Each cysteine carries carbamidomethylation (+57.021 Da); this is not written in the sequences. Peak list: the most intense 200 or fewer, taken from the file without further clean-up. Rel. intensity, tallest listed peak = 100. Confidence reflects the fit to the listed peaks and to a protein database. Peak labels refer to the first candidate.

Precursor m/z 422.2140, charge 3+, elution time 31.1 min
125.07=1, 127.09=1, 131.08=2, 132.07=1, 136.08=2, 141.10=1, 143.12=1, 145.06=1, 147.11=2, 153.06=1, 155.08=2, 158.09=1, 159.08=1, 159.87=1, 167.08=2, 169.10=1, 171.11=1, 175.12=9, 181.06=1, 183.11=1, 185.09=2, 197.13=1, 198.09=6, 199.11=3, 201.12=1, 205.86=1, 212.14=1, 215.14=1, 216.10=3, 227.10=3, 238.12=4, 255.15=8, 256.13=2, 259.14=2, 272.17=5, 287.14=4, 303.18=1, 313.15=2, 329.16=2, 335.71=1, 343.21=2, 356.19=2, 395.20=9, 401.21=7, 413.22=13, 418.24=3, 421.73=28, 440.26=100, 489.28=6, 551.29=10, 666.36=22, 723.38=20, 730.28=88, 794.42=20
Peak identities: 175.12 y1; 272.17 y2; 343.21 y3; 440.26 y4; 666.36 y6; 723.38 y7; 794.42 y8; 159.08 b2; 216.10 b3; 287.14 b4; 158.09 y1-NH3; 255.15 y2-NH3; 551.29 y5-H2O; 198.09 b3-H2O; 131.08 a2; 259.14 a4; 127.09 internal-GP-CO; 141.10 internal-AP-CO; 145.06 internal-SG; 155.08 internal-GP; 167.08 internal-PS-H2O; 169.10 internal-AP; 185.09 internal-PS; 199.11 internal-PE-CO; 227.10 internal-PE; 238.12 internal-APS-H2O; 256.13 internal-APS; 313.15 internal-SGAP
Peptide: ASGAPSAGPEPAPR
Confidence: secure
Competing matches: none close
Calculated monoisotopic mass: 1263.6208 Da
Explained intensity: 58%
Protein: Perilipin-1 (PLIN1, O60240)
Taxon: Homo sapiens
Neutral mass: 1263.620 Da
Order taken from the database: A1-S2, P5-S6, P9-E10

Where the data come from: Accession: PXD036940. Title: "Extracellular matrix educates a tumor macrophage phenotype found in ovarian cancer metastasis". This one is from Homo sapiens. The sample: clinical group: ovarian cancer metastasis; extract: ECM enrichment, urea solubilization, trypsin digest. Protease: trypsin. The instrument used was Q Exactive.